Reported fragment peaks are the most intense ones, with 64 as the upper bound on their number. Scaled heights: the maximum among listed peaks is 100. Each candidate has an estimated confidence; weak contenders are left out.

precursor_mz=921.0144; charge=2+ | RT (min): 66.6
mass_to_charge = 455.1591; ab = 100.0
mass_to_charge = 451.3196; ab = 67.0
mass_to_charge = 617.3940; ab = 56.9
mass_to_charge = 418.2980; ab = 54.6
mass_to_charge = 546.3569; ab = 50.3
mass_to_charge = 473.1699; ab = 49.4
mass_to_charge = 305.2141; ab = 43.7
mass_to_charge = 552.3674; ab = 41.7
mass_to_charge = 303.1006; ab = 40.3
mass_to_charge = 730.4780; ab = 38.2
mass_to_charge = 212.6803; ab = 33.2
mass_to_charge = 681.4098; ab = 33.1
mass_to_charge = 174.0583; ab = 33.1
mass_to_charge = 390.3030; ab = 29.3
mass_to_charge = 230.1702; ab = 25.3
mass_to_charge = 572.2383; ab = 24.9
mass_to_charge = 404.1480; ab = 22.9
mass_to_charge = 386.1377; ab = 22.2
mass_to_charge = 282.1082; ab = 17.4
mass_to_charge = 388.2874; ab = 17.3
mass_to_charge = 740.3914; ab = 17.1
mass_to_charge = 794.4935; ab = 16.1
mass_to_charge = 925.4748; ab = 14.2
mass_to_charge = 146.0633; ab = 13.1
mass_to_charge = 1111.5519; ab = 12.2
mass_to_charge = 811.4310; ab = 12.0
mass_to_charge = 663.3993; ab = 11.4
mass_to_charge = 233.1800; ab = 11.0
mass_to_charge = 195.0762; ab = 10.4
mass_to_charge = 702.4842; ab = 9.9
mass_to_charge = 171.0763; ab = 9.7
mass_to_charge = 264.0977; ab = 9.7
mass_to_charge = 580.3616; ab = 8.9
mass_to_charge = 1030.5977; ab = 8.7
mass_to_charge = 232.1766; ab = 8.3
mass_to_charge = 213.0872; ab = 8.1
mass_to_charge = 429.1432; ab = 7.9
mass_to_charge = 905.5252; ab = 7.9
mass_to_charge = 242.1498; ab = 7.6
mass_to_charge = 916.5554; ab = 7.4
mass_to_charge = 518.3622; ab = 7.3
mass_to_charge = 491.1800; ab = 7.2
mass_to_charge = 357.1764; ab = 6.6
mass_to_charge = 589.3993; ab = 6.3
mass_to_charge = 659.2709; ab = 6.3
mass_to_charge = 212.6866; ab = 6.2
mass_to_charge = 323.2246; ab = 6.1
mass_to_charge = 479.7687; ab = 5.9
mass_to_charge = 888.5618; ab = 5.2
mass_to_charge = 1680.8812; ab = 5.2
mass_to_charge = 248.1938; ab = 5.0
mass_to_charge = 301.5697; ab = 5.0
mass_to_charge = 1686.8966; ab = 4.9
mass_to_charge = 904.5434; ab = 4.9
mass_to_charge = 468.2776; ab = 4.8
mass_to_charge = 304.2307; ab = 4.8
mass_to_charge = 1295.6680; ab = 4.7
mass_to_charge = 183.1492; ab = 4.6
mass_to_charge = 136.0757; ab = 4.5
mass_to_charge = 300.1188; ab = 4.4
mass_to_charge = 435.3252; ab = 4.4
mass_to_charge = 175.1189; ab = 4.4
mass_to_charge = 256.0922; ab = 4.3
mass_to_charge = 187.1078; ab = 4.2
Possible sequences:
  [+304.2071]-LQALWNAC[+57.0215]EK[+304.2071]	0.99
Monoisotopic mass: 1840.0162 Da; Precursor mass error: -1.1 ppm; Matched intensity: 40%; Backbone bonds with an ion: 9 of 9; Observed mass: 1840.014 Da
Interpreted peaks:
mass_to_charge = 455.1591; ab = 100.0; ann = ?
mass_to_charge = 451.3196; ab = 67.0; ann = y_1
mass_to_charge = 617.3940; ab = 56.9; ann = b_3
mass_to_charge = 418.2980; ab = 54.6; ann = b_1
mass_to_charge = 546.3569; ab = 50.3; ann = b_2
mass_to_charge = 473.1699; ab = 49.4; ann = ?
mass_to_charge = 305.2141; ab = 43.7; ann = intact tag
mass_to_charge = 552.3674; ab = 41.7; ann = ?
mass_to_charge = 303.1006; ab = 40.3; ann = ?
mass_to_charge = 730.4780; ab = 38.2; ann = b_4
mass_to_charge = 212.6803; ab = 33.2; ann = ?
mass_to_charge = 681.4098; ab = 33.1; ann = ?
mass_to_charge = 174.0583; ab = 33.1; ann = ?
mass_to_charge = 390.3030; ab = 29.3; ann = a_1
mass_to_charge = 230.1702; ab = 25.3; ann = ?
mass_to_charge = 572.2383; ab = 24.9; ann = ?
mass_to_charge = 404.1480; ab = 22.9; ann = ?
mass_to_charge = 386.1377; ab = 22.2; ann = ?
mass_to_charge = 282.1082; ab = 17.4; ann = ?
mass_to_charge = 388.2874; ab = 17.3; ann = ?
mass_to_charge = 740.3914; ab = 17.1; ann = y_3
mass_to_charge = 794.4935; ab = 16.1; ann = ?
mass_to_charge = 925.4748; ab = 14.2; ann = y_5
mass_to_charge = 146.0633; ab = 13.1; ann = ?
mass_to_charge = 1111.5519; ab = 12.2; ann = y_6
mass_to_charge = 811.4310; ab = 12.0; ann = y_4
mass_to_charge = 663.3993; ab = 11.4; ann = ?
mass_to_charge = 233.1800; ab = 11.0; ann = ?
mass_to_charge = 195.0762; ab = 10.4; ann = ?
mass_to_charge = 702.4842; ab = 9.9; ann = a_4
mass_to_charge = 171.0763; ab = 9.7; ann = ?
mass_to_charge = 264.0977; ab = 9.7; ann = ?
mass_to_charge = 580.3616; ab = 8.9; ann = y_2
mass_to_charge = 1030.5977; ab = 8.7; ann = b_6
mass_to_charge = 232.1766; ab = 8.3; ann = ?
mass_to_charge = 213.0872; ab = 8.1; ann = ?
mass_to_charge = 429.1432; ab = 7.9; ann = ?
mass_to_charge = 905.5252; ab = 7.9; ann = ?
mass_to_charge = 242.1498; ab = 7.6; ann = ?
mass_to_charge = 916.5554; ab = 7.4; ann = b_5
mass_to_charge = 518.3622; ab = 7.3; ann = a_2
mass_to_charge = 491.1800; ab = 7.2; ann = ?
mass_to_charge = 357.1764; ab = 6.6; ann = ?
mass_to_charge = 589.3993; ab = 6.3; ann = a_3
mass_to_charge = 659.2709; ab = 6.3; ann = ?
mass_to_charge = 212.6866; ab = 6.2; ann = ?
mass_to_charge = 323.2246; ab = 6.1; ann = ?
mass_to_charge = 479.7687; ab = 5.9; ann = ?
mass_to_charge = 888.5618; ab = 5.2; ann = a_5
mass_to_charge = 1680.8812; ab = 5.2; ann = ?
mass_to_charge = 248.1938; ab = 5.0; ann = ?
mass_to_charge = 301.5697; ab = 5.0; ann = ?
mass_to_charge = 1686.8966; ab = 4.9; ann = ?
mass_to_charge = 904.5434; ab = 4.9; ann = ?
mass_to_charge = 468.2776; ab = 4.8; ann = ?
mass_to_charge = 304.2307; ab = 4.8; ann = ?
mass_to_charge = 1295.6680; ab = 4.7; ann = y_8
mass_to_charge = 183.1492; ab = 4.6; ann = ?
mass_to_charge = 136.0757; ab = 4.5; ann = ?
mass_to_charge = 300.1188; ab = 4.4; ann = ?
mass_to_charge = 435.3252; ab = 4.4; ann = ?
mass_to_charge = 175.1189; ab = 4.4; ann = ?
mass_to_charge = 256.0922; ab = 4.3; ann = ?
mass_to_charge = 187.1078; ab = 4.2; ann = ?

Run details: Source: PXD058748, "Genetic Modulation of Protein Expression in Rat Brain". Sample species: Rattus norvegicus. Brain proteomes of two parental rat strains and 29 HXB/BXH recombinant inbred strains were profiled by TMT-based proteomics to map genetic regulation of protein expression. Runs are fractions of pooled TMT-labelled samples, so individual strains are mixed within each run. Conditions of this sample: material: whole brain. The peptides result from digestion with trypsin. The spectra come from Orbitrap Fusion, and fragmentation was by HCD.